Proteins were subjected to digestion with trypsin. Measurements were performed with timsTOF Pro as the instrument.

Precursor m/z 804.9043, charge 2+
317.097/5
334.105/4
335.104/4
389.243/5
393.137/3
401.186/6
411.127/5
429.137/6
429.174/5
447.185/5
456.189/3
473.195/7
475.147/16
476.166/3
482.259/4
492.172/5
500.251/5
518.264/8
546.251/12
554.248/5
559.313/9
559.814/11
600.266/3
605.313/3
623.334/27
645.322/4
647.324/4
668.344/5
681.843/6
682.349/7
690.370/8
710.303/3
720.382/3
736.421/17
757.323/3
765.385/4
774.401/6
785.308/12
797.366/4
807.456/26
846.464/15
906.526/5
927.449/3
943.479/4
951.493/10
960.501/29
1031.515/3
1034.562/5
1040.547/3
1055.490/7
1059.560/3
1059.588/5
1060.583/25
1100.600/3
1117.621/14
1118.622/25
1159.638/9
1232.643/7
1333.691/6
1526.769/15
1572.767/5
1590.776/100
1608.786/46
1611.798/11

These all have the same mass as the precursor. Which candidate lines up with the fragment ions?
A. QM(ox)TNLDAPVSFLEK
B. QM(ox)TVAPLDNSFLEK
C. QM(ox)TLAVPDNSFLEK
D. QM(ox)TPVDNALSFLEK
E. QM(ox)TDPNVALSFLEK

Answer: E
Matched fragment ions of the b and y series: 6 for A, 4 for B, 4 for C, 6 for D and 9 for E.

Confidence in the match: 90%
Peak identities:
m/z 1608.786: precursor
m/z 623.334: y5
m/z 807.456: y7
m/z 736.421: y6
m/z 475.147: b4-NH3
m/z 1117.621: y10
m/z 785.308: b7-NH3
m/z 559.814: y10²⁺+i
m/z 559.313: y10²⁺
m/z 1232.643: y11
m/z 1333.691: y12
m/z 492.172: b4
m/z 906.526: y8
m/z 1100.600: y10-NH3